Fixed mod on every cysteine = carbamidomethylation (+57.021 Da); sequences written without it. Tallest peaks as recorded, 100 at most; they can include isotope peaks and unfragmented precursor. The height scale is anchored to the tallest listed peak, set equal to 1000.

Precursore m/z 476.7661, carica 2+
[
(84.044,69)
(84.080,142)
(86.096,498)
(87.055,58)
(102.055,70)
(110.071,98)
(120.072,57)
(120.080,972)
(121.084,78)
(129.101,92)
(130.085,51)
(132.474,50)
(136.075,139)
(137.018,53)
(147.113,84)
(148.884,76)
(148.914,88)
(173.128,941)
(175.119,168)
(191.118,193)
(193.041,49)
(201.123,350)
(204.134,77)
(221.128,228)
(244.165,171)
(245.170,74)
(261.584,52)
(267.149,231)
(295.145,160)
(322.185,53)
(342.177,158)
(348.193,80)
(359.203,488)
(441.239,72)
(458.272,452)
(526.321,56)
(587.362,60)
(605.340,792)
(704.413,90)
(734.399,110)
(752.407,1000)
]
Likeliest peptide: SLFFVPSR
Probability correct: 99%
Competing matches: none
Mods: none
Molecular formula: C46H69N11O11
Organism: Toxoplasma gondii
Precursor neutral mass: 951.518 Da
Fragment assignments: 86.096: imm L/I | 120.080: imm F | 121.084: imm F M+1 | 173.128: a(2) | 175.119: y(1) | 201.123: b(2) | 221.128: y(4)-17^2 | 267.149: internal FF-28 | 295.145: internal FF | 342.177: y(3)-17 | 348.193: b(3) | 359.203: y(3) | 458.272: y(4) | 605.340: y(5) | 734.399: y(6)-18 | 752.407: y(6)

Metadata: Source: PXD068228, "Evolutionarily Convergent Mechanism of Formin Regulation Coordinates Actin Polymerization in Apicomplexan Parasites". The sample is from Toxoplasma gondii ME49. Sample conditions: strain: ME49; extract: in-gel tryptic digest. Enzymatic digestion was performed using trypsin. Spectra were acquired on Orbitrap Eclipse.